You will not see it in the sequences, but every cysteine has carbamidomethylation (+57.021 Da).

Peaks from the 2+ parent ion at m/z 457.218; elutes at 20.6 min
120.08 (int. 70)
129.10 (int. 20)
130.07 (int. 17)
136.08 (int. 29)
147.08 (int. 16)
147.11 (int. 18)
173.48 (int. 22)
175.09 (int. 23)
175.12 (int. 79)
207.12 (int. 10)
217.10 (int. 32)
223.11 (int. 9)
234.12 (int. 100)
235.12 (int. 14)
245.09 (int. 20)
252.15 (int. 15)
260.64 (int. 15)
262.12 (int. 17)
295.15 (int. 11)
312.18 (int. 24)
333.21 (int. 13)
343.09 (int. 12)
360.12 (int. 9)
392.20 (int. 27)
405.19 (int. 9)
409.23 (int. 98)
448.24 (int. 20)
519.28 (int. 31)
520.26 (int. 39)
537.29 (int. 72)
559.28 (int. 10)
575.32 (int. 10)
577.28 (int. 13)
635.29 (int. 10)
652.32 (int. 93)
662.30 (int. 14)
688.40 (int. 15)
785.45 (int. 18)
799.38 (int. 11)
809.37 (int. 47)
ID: NFDQPHR (prob. 99%)
Mods: none; Elemental formula: C39H56N14O12; Theoretical neutral mass: 912.4202 Da; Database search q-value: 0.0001; Source protein: Endoribonuclease Dicer (DICER1, Q9UPY3); Species: Homo sapiens; Order not fixed by the main ion series: none
Identified fragments:
120.08: imm F
175.12: y1
207.12: internal-PH-CO
234.12: a2
235.12: internal-PH
245.09: b2-NH3
260.64: y4-NH3++
262.12: b2
295.15: y2-NH3
312.18: y2
360.12: b3-NH3
392.20: y3-NH3
409.23: y3
519.28: y4-H2O
520.26: y4-NH3
537.29: y4
635.29: y5-NH3
652.32: y5
799.38: y6

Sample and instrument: organism=Homo sapiens. GFP-Trap capture from RIPA lysates; TCEP/CAA reduction-alkylation, trypsin digestion; nanoLC on Acclaim PepMap C18 (50 cm), 98 min gradient; Orbitrap Fusion Tribrid, DDA; Byonic search for phosphosites. Experimental condition: strain: HEK293 (PKR suppressed); material: cells; time: 48 h after transfection; extract: GFP-Trap pull-down, tryptic digest. Protease used: trypsin. Which instrument? Orbitrap Fusion.